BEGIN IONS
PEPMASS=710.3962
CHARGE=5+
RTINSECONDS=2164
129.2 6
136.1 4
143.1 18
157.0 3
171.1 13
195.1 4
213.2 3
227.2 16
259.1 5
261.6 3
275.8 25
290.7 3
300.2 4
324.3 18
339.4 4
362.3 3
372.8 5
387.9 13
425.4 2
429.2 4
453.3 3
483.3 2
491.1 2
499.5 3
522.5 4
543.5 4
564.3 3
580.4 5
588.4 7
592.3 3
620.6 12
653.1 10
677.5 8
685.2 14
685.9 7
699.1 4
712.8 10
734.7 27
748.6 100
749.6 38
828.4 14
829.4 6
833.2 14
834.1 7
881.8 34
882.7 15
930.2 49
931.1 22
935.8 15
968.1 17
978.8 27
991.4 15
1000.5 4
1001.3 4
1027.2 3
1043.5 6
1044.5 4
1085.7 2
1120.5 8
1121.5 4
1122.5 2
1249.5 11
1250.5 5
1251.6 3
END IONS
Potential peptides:
* GR(me)GAPPPPPSRAPTAAPPPPPPSRPSVAVPPPPPNR, probability 0.80
Peaks accounted for: 143.1 (b3++) | 157.0 (y1-H2O) | 227.2 (b5++) | 275.8 (b6++) | 290.7 (y5++) | 324.3 (b7++) | 372.8 (b8++) | 387.9 (y7++) | 453.3 (b5) | 483.3 (y4) | 580.4 (y5) | 620.6 (y18+++) | 653.1 (y19+++) | 677.5 (y6) | 685.2 (y20+++) | 712.8 (b15++) | 748.6 (b16++) | 833.2 (y16++) | 881.8 (y17++) | 930.2 (y18++) | 935.8 (y28+++) | 968.1 (y29+++) | 978.8 (y19++) | 991.4 (b21++) | 1000.5 (y30+++) | 1027.2 (y20++) | 1043.5 (y10) | 1044.5 (y10 13C)

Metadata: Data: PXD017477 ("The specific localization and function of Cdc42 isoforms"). Species sampled: Homo sapiens. The study asks whether the two splice isoforms of CDC42, the ubiquitous (CDC42u) and the brain isoform (CDC42b), bind different partners. GFP-tagged constitutively active forms of each isoform, and a GFP-only control, were expressed in HEK cells and pulled down with GFP-Trap beads. Co-precipitated proteins were identified by LC-MS/MS with 4 replicates per condition. Recorded for this sample: strain: HEK; material: cell lysate; extract: GFP-Trap immunoprecipitation, on-bead trypsin/LysC digest; time: 2 days after transfection. Peptides were produced with trypsin as the protease. Setup: Orbitrap Fusion, HCD. Fragment masses are of low resolution, good to about 0.5 m/z.